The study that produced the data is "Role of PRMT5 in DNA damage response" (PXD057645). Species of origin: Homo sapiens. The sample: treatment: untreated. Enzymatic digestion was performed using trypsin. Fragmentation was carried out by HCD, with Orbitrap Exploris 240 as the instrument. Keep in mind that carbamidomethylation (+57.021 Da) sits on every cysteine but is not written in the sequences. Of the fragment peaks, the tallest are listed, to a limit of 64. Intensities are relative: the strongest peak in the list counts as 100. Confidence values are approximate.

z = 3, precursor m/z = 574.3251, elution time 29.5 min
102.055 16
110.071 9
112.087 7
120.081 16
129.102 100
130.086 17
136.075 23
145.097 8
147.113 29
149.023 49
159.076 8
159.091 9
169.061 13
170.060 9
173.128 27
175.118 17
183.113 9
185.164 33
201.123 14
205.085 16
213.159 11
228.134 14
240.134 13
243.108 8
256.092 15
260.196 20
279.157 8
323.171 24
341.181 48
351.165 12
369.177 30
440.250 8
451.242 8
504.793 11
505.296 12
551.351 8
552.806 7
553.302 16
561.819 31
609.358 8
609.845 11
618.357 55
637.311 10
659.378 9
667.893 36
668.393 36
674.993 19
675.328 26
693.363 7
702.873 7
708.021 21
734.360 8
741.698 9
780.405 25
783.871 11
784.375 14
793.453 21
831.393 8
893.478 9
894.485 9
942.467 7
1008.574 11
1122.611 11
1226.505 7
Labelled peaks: y1 (147.113) | y2 (260.196) | y4 (551.351) | y6 (793.453) | y8 (1008.574) | y8^2 (504.793) | y9 (1122.611) | y9^2 (561.819) | y10^2 (618.357) | y11^2 (667.893) | y1-H2O (129.102) | y1-NH3 (130.086) | y9-H2O^2 (552.806) | y9-NH3^2 (553.302) | y10-H2O^2 (609.358) | y10-NH3^2 (609.845) | y11-NH3^2 (659.378) | b2-H2O (169.061) | b3-H2O (256.092) | b4-H2O (369.177) | a1 (102.055) | a2 (159.076) | Y immonium (136.075) | y8^2 isotope (505.296) | y11^2 isotope (668.393)
Best hit: EGSLVINSKNQYKLK
How sure: very high, 99%
Species: Homo sapiens
Residues whose order the peaks leave open: E1-L4, S8-K9, N10-Q11, Y12-K13